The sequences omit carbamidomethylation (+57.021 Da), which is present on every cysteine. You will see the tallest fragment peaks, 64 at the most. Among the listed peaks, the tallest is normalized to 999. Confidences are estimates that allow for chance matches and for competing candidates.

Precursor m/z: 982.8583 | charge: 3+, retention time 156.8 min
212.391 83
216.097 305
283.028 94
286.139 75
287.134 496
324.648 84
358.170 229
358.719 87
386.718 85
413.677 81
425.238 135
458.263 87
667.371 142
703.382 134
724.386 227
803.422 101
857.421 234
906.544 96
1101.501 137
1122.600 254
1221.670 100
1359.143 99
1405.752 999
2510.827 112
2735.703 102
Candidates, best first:
* SQAAPLVDMMGLITIPSVGDLITELSFK (90%)
Modified residues: none; Molecular formula: C132H220N30O41S2; Monoisotopic mass: 2945.5494 Da; Share of listed intensity explained: 71%; Neutral mass: 2945.553 Da; Residues whose order the peaks leave open: S1-Q2, P5-V7, D8-G11, L12-I15, P16-S17, G19-I22, T23-K28
Assigned peaks: y6 = 724.39, y10 = 1122.60, y11 = 1221.67, y13 = 1405.75, y13²⁺ = 703.38, b2 = 216.10, b3 = 287.13, b4 = 358.17, b7 = 667.37, b11 = 1101.50, int GDL = 286.14, int PLVD = 425.24

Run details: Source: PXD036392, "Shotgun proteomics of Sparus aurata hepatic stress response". Material from Sparus aurata was analysed. Sample conditions: material: liver; trial: overcrowding; time: 54 days. Digestion protease: trypsin. The data come from Q Exactive.